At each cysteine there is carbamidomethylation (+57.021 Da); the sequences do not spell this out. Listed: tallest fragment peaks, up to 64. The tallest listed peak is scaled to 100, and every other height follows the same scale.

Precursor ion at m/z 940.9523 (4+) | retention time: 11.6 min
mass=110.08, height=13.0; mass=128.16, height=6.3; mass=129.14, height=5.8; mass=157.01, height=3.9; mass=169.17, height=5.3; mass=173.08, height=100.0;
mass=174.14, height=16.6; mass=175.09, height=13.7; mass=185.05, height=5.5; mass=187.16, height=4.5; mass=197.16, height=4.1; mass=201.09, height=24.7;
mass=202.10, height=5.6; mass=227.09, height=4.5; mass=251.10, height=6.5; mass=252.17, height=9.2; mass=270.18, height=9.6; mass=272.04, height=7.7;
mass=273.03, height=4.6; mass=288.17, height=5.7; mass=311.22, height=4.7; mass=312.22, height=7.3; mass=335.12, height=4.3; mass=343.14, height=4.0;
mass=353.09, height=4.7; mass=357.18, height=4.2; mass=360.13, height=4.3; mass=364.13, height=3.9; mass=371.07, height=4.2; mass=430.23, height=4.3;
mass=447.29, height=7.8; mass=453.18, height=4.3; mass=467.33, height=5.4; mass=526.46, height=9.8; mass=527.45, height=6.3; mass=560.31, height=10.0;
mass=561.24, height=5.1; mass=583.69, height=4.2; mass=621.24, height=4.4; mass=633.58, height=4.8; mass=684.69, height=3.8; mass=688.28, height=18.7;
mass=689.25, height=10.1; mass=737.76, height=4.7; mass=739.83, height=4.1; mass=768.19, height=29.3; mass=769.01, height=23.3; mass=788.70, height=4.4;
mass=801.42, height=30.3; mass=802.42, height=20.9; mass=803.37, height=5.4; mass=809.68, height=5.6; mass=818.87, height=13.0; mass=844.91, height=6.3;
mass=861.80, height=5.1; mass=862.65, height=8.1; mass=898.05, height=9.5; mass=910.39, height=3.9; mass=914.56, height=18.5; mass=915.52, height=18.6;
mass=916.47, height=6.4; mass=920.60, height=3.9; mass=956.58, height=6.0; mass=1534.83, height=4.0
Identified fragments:
m/z 173.08: a2
m/z 801.42: y7
m/z 768.19: y14^2
m/z 201.09: b2
m/z 688.28: y6
m/z 914.56: y8
m/z 175.09: y1
m/z 110.08: H immonium
m/z 818.87: y15^2
m/z 560.31: y5
m/z 526.46: y9^2
m/z 270.18: b3-18
m/z 447.29: y4
m/z 288.17: b3
m/z 633.58: y11^2
m/z 360.13: y3
m/z 430.23: y4-17
m/z 357.18: b4-18
m/z 1534.83: y14
m/z 343.14: y3-17
m/z 157.01: y1-18
Possible sequences:
1. TVSSDGCSTPSREEGGCSLASTPATTLHLLQLSGQR, high
PTMs: only the fixed ones
Mass error: +0.2 ppm
Intensity explained: 53%
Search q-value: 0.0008
Neutral mass: 3759.780 Da
Order not fixed by the main ion series: T1-V2, S4-S21, P23-T25, T26-L27, G34-Q35

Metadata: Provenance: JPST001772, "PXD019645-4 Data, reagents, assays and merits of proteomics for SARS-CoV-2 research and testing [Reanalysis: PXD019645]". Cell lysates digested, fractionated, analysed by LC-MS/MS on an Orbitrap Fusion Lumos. Cleaved with trypsin. The spectra were recorded on Orbitrap Fusion Lumos. The fragment scans are low resolution (about ±0.5 m/z).